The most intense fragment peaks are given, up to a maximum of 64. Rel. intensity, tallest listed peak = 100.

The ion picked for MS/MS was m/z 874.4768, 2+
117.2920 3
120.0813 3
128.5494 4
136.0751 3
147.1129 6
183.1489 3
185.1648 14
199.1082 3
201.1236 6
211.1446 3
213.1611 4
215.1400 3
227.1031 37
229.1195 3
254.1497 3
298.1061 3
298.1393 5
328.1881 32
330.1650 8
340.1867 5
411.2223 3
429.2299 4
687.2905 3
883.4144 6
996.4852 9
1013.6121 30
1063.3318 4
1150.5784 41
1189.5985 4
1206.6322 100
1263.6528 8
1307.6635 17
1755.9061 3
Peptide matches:
1. VLDITPLIQMYQGTR (90%)
Elemental formula: C78H130N20O23S; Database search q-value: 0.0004; Organism: Trypanosoma brucei; Measured neutral mass: 1746.939 Da
Peak assignments: Y immonium at 136.0751, internal PL-CO at 183.1489, a2+ at 185.1648, internal TP at 199.1082, internal LD-CO at 201.1236, internal PL at 211.1446, b2+ at 213.1611, internal IT at 215.1400, internal LD at 229.1195, b3+ at 328.1881, internal DIT at 330.1650, y7+ at 883.4144, y8+ at 996.4852, y10-NH3+ at 1189.5985, y10+ at 1206.6322, y11+ at 1307.6635

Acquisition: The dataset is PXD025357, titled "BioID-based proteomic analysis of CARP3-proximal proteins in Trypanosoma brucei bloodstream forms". Species: Trypanosoma brucei. The sample: material: cells; time: bloodstream form. The digest was prepared with trypsin. Instrument = Q Exactive. Fragment peaks have been charge-reduced to 1+ wherever their charge could be determined.